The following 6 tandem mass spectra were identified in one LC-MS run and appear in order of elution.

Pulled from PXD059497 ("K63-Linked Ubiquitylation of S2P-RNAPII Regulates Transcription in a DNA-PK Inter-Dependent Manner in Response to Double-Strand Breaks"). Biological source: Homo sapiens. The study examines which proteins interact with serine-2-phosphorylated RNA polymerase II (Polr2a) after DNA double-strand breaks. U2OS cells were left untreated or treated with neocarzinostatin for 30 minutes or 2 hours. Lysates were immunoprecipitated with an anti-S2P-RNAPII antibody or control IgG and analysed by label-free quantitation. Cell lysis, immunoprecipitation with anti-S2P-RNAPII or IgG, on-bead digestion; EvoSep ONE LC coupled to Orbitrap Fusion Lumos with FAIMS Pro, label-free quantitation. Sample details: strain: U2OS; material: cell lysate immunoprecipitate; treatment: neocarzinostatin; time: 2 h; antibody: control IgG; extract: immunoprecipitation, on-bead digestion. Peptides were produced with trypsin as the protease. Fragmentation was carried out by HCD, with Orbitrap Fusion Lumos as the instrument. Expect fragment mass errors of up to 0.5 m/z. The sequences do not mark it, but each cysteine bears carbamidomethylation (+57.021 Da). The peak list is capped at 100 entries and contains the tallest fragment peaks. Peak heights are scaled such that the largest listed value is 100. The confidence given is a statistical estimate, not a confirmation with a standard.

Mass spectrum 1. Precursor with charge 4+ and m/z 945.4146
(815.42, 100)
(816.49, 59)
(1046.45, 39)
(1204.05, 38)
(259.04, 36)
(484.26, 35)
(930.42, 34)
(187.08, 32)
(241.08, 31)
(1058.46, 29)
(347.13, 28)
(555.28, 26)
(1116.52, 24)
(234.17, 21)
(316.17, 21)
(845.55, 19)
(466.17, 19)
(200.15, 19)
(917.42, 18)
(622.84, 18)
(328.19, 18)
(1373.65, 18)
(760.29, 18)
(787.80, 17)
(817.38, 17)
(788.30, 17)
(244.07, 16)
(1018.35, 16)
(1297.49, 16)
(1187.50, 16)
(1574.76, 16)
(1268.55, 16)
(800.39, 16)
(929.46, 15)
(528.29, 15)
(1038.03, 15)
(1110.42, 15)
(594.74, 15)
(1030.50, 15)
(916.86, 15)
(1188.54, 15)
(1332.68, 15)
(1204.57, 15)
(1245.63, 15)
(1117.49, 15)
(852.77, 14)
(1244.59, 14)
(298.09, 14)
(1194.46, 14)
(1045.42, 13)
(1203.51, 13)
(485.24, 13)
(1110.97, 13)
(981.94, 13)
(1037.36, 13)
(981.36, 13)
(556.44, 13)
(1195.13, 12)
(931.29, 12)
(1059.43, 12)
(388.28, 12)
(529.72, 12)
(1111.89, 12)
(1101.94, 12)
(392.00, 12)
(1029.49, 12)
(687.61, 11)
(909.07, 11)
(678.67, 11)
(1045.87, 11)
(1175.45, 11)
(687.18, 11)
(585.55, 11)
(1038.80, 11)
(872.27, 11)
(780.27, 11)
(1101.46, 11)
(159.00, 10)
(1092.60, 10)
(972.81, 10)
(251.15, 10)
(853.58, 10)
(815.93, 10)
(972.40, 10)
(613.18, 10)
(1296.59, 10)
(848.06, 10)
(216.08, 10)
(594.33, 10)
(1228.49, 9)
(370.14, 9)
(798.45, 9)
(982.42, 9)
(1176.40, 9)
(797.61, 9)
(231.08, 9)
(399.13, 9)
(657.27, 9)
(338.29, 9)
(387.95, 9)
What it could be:
1. AKKAEQGSEEEGEGEEEEEEGGESKADDPYAHLSK: 99%
Peak labels: 234.17 is y2, 347.13 is y3, 484.26 is y4, 555.28 is y5, 815.42 is y7, 930.42 is y8, 1045.42 is y9, 1116.52 is y10, 1574.76 is y15, 917.42 is y17²⁺, 981.94 is y18²⁺, 1046.45 is y19²⁺, 1110.42 is y20²⁺, 1175.45 is y21²⁺, 1203.51 is y22²⁺, 1296.59 is y24²⁺, 200.15 is b2, 328.19 is b3, 528.29 is b5, 800.39 is b8, 929.46 is b9, 1058.46 is b10, 529.72 is b10²⁺, 1187.50 is b11, 594.33 is b11²⁺, 1373.65 is b13, 216.08 is y2-H2O, 1030.50 is a10, 622.84 is b12²⁺ or y11²⁺, 1244.59 is y11 or b12, 485.24 is y4 M+1, 556.44 is y5 M+1, 931.29 is y8 M+1, 1059.43 is b10 M+1, 1117.49 is y10 M+1, 1188.54 is b11 M+1

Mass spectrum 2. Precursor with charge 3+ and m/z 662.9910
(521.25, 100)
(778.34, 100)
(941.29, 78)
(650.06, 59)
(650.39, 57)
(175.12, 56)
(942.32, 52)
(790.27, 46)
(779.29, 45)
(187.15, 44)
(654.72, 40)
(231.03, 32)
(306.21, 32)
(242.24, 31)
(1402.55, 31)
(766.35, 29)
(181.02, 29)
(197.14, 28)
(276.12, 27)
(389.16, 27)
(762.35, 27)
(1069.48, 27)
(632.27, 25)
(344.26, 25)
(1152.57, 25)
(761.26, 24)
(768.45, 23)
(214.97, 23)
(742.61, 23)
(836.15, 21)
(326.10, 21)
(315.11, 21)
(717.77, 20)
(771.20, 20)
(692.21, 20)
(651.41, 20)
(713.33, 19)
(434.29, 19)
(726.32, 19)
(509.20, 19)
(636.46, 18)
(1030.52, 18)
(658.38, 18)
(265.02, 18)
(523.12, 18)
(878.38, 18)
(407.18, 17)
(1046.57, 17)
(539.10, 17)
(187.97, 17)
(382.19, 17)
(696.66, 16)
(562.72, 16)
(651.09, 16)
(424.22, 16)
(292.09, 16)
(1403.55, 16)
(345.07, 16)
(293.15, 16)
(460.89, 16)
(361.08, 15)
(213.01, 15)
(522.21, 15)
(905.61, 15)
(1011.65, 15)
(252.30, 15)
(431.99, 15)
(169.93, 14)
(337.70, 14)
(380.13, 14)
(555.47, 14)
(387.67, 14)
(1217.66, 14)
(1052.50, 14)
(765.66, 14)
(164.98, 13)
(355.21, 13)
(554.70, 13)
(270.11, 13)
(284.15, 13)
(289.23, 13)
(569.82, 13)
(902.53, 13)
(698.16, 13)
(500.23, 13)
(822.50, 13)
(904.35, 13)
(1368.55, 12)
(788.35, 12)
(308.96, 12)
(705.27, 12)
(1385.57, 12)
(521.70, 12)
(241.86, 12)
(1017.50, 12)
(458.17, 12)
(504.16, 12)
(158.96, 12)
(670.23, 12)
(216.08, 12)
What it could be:
1. ITELKADFQYQESQMR: 99%
Peak labels: 175.12 is y1, 306.21 is y2, 434.29 is y3, 521.25 is y4, 650.06 is y5, 778.34 is y6, 941.29 is y7, 1069.48 is y8, 1402.55 is y11, 822.50 is y13²⁺, 344.26 is b3, 1046.57 is b9, 632.27 is y5-H2O, 197.14 is b2-H2O, 187.15 is a2, 326.10 is b3-H2O or y5²⁺, 779.29 is y6 M+1, 942.32 is y7 M+1, 1403.55 is y11 M+1

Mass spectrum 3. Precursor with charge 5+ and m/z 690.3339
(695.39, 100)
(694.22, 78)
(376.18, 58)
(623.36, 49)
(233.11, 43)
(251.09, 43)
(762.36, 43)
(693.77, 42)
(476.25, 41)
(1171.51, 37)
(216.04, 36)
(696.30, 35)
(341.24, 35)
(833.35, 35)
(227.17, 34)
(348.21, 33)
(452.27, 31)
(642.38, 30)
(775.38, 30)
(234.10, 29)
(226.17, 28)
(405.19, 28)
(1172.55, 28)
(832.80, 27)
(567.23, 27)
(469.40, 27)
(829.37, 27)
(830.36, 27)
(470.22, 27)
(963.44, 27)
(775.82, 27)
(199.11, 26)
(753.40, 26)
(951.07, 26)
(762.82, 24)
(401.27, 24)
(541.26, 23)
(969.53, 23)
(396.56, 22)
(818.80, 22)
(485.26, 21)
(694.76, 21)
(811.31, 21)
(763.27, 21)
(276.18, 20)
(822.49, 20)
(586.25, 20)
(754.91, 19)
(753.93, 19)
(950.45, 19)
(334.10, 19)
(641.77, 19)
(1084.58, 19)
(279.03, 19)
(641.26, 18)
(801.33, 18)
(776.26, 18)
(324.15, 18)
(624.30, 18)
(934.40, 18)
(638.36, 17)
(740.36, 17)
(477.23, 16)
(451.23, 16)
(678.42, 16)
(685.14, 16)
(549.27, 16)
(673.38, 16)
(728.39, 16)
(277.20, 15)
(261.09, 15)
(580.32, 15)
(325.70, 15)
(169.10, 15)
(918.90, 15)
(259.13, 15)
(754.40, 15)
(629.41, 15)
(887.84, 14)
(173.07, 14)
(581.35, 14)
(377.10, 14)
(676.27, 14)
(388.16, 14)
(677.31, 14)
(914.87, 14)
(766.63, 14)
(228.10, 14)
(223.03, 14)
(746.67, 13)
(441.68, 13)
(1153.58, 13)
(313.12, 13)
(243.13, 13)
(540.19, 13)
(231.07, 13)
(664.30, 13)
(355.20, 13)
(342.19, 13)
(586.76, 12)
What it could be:
1. KPKDPEPPEKEFTPYDYSQSDFKAFAGNSK: 99%
Peak labels: 234.10 is y2, 348.21 is y3, 405.19 is y4, 476.25 is y5, 623.36 is y6, 694.22 is y7, 822.49 is y8, 969.53 is y9, 1084.58 is y10, 1171.51 is y11, 693.77 is y13²⁺, 833.35 is y15²⁺, 642.38 is y17³⁺, 226.17 is b2, 695.39 is b6, 638.36 is b11²⁺, 762.36 is b13²⁺, 388.16 is y4-NH3, 1153.58 is y11-H2O, 451.23 is b4-H2O, 452.27 is b4-NH3, 549.27 is b5-NH3, 775.38 is b7-NH3 or y14²⁺, 477.23 is y5 M+1, 624.30 is y6 M+1, 696.30 is b6 M+1, 1172.55 is y11 M+1

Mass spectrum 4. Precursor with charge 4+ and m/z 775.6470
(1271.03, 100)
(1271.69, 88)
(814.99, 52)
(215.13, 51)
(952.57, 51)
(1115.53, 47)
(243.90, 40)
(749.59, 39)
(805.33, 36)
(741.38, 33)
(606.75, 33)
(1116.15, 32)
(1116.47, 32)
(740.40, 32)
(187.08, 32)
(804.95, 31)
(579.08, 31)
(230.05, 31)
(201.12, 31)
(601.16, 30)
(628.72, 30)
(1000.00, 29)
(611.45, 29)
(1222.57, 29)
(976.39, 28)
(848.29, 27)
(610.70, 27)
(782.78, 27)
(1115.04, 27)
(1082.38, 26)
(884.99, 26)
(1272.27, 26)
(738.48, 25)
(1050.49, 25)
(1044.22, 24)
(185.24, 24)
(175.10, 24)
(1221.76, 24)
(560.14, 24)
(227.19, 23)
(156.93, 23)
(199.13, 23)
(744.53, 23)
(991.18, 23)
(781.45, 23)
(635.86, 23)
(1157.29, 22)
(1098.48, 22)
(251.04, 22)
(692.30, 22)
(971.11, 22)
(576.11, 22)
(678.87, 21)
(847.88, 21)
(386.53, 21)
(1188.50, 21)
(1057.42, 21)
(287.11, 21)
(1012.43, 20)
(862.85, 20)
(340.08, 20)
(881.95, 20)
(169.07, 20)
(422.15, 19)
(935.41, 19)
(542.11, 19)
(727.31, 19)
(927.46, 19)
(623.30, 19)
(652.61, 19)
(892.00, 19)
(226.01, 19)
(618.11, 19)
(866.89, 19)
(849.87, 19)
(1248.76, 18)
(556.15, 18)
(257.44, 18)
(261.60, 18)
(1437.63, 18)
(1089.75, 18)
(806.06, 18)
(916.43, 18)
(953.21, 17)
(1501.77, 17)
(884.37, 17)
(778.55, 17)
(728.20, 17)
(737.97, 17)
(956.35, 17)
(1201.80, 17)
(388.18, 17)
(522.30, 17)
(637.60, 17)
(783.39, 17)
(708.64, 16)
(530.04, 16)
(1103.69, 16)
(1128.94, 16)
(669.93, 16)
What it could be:
1. VGSTSQPTLETFQDLLHRHPDAFYLAR: 99%
Peak labels: 175.10 is y1, 522.30 is y4, 261.60 is y4²⁺, 740.40 is y6, 952.57 is y8, 623.30 is y10²⁺, 805.33 is y13²⁺, 862.85 is y14²⁺, 618.11 is y15³⁺, 1000.00 is y16²⁺, 1050.49 is y17²⁺, 1115.53 is y18²⁺, 814.99 is y20³⁺, 1271.03 is y21²⁺, 243.90 is b3, 560.14 is b6, 935.41 is y8-NH3, 226.01 is b3-H2O, 156.93 is b2 or y1-H2O

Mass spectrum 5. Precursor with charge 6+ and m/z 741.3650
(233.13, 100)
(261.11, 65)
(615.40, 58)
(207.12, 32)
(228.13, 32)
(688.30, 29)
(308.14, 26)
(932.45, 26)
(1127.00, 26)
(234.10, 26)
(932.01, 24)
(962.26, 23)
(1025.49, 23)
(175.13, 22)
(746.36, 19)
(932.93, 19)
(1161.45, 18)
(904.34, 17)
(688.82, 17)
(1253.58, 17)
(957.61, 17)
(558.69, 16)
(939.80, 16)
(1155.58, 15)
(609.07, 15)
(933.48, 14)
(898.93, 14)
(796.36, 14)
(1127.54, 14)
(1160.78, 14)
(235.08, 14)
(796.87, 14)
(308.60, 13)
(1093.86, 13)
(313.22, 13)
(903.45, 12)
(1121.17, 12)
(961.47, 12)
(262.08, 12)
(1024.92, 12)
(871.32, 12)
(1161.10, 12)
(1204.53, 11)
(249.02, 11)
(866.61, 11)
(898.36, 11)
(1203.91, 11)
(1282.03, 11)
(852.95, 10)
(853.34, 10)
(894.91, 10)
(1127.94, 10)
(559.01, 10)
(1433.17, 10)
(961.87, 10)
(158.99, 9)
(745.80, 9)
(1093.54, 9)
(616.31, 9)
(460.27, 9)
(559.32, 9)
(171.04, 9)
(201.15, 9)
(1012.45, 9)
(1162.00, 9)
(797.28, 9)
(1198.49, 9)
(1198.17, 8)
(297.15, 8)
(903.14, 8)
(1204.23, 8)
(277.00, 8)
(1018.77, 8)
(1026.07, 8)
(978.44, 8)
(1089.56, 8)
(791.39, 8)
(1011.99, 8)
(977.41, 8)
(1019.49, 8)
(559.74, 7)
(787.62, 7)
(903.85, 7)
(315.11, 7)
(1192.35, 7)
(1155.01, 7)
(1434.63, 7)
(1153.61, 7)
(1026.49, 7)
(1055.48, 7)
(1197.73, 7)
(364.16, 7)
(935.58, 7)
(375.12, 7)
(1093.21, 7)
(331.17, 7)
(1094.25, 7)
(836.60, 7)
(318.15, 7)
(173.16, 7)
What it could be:
1. LFIGGLSFETTDESLRSHFEQWGTLTDCVVMRDPNTKR: 99%
Peak labels: 175.13 is y1, 615.40 is y5, 308.14 is y5²⁺, 559.01 is y9²⁺, 796.36 is y13²⁺, 852.95 is y14²⁺, 903.45 is y15²⁺, 932.01 is y16²⁺, 1153.61 is y19²⁺, 1011.99 is y25³⁺, 1093.54 is y27³⁺, 1127.00 is y28³⁺, 1160.78 is y29³⁺, 1203.91 is y30³⁺, 261.11 is b2, 1198.17 is b21²⁺, 233.13 is a2, 688.30 is b7 or y11²⁺, 158.99 is imm W, 616.31 is y5 M+1

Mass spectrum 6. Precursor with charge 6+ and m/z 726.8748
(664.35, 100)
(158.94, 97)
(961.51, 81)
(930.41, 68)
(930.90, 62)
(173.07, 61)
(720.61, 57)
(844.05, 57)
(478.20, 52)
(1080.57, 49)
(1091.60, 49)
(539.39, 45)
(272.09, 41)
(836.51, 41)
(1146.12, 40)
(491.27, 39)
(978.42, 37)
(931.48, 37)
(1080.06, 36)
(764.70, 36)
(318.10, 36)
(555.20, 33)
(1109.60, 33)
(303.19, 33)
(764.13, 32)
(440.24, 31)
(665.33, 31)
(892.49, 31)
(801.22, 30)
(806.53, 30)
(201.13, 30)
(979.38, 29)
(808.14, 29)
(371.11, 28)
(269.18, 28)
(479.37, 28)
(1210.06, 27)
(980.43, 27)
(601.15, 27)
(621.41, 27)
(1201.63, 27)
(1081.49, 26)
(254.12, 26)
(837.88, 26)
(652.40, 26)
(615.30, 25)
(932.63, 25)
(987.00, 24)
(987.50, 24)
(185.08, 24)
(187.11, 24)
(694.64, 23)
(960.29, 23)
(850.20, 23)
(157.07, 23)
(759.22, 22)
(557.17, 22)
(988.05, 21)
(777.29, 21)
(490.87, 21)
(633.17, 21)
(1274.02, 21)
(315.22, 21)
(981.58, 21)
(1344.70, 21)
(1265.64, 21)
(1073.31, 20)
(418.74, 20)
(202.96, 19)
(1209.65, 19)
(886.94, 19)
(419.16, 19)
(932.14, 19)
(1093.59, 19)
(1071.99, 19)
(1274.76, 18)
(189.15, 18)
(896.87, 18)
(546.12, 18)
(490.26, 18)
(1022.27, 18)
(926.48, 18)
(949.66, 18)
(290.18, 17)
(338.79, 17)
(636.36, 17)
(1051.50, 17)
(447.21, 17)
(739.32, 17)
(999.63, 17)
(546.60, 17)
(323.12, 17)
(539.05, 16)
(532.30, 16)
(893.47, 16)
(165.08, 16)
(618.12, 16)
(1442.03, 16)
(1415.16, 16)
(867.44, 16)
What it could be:
1. KYSVWIGGSILASLSTFQQMWISKQEYDESGPSIVHRK: 99%
Peak labels: 303.19 is y2, 440.24 is y3, 539.39 is y4, 652.40 is y5, 739.32 is y6, 836.51 is y7, 418.74 is y7²⁺, 490.87 is y9²⁺, 1109.60 is y10, 886.94 is y15²⁺, 987.00 is y17²⁺, 1080.06 is y18²⁺, 764.13 is y19³⁺, 1210.06 is y20²⁺, 478.20 is b4, 664.35 is b5, 978.42 is b9, 1091.60 is b10, 1344.70 is b13-H2O, 636.36 is a5, 961.51 is b9-NH3 or y24³⁺, 158.94 is imm W, 665.33 is b5 M+1, 979.38 is b9 M+1